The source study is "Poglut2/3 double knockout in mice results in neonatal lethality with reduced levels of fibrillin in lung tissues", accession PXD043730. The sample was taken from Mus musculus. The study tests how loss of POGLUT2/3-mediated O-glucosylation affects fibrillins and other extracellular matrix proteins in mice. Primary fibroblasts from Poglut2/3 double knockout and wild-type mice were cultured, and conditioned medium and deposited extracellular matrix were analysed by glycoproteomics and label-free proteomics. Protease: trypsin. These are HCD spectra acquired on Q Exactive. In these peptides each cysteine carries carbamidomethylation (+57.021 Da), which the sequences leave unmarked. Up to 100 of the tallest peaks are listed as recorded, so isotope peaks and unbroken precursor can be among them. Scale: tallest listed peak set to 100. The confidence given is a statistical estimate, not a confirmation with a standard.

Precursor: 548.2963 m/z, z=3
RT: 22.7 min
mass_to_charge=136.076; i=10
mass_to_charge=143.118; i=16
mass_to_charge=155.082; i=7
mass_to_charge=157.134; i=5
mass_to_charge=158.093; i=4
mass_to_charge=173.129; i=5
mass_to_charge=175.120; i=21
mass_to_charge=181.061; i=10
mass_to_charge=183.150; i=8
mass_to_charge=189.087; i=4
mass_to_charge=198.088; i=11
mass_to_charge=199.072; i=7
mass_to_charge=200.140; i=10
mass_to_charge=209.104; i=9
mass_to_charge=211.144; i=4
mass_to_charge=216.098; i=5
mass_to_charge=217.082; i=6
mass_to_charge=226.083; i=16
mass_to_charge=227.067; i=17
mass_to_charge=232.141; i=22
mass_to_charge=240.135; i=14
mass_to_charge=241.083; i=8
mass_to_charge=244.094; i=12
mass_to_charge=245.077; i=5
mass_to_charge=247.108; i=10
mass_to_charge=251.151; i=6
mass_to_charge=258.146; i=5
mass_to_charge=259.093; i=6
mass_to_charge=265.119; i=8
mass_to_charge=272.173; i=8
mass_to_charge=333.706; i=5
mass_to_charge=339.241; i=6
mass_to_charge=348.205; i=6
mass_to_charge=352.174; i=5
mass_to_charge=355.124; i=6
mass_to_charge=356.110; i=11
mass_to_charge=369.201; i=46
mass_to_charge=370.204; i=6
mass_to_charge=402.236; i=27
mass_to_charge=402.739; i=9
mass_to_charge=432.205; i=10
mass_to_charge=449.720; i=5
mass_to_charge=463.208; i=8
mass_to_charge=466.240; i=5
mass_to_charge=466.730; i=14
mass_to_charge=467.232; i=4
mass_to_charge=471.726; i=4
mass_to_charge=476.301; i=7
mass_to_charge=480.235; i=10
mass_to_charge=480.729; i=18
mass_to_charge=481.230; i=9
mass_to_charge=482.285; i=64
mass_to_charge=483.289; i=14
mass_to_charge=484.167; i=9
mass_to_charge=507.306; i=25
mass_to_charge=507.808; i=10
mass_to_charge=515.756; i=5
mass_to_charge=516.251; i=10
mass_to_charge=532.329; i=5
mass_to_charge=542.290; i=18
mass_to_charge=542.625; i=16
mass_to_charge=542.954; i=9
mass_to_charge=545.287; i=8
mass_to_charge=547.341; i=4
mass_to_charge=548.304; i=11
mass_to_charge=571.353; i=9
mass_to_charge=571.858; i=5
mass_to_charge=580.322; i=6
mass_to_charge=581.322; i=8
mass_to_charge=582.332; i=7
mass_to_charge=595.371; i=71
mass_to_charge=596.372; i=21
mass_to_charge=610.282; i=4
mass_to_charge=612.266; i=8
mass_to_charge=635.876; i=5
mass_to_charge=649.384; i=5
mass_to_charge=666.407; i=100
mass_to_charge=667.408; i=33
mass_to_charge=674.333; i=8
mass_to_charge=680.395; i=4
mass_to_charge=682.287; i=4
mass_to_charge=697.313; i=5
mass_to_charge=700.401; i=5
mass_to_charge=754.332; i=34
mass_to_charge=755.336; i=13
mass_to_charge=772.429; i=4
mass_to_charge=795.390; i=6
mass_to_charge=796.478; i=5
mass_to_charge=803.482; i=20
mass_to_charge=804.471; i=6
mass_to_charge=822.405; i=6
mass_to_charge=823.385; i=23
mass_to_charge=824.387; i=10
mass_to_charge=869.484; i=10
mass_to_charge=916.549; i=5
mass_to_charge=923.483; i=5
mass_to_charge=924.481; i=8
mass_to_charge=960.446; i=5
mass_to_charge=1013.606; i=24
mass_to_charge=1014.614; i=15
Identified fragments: y1 +R (175.120); y2 +G (232.141); y3 +H (369.201); y4 +L (482.285); y5 +L (595.371); y6 +A (666.407); y6^2 (333.706); y7^2 +H (402.236); y8 +L (916.549); y9 +P (1013.606); y9^2 (507.306); y10^2 +K (571.353); y11^2 +E (635.876); y12^2 +E (700.401); b2 +QD (244.094); y1-NH3 (158.093); y3-NH3 (352.174); y6-NH3 (649.384); b2-H2O (226.083); b2-NH3 (227.067); b3-H2O (355.124); b3-NH3 (356.110); b4-H2O (484.167); b5-H2O (612.266); b7-H2O (822.405); b7-NH3 (823.385); b8-NH3 (960.446); b8-H2O^2 (480.235); b8-NH3^2 (480.729); b9-H2O^2 (515.756); b9-NH3^2 (516.251); a2 (216.098); precursor-H2O^3 (542.290); internal PL-CO (183.150); internal HA (209.104); internal PL (211.144); internal DE-CO (217.082); internal EK-H2O (240.135); internal EE-H2O (241.083); internal DE (245.077); internal LH (251.151); internal EK (258.146); internal EE (259.093); internal KPL (339.241); internal PLH (348.205); internal KPLH (476.301); internal PLHAL (532.329); y3 iso1 (370.204); y7^2 iso1 (402.739); b8-NH3^2 iso1 (481.230); y4 iso1 (483.289); y9^2 iso1 (507.808); precursor-H2O^3 iso1 (542.625); y10^2 iso1 (571.858); y5 iso1 (596.372); y6 iso1 (667.408); b7-NH3 iso1 (824.387); y9 iso1 (1014.614)
ID: QDEEKPLHALLHGR - near certain, 99%
PTMs: none; Molecular formula: C71H115N23O22; Precursor mass error: +5.1 ppm; Neutral mass: 1641.867 Da; Order not shown by the fragments: Q1-D2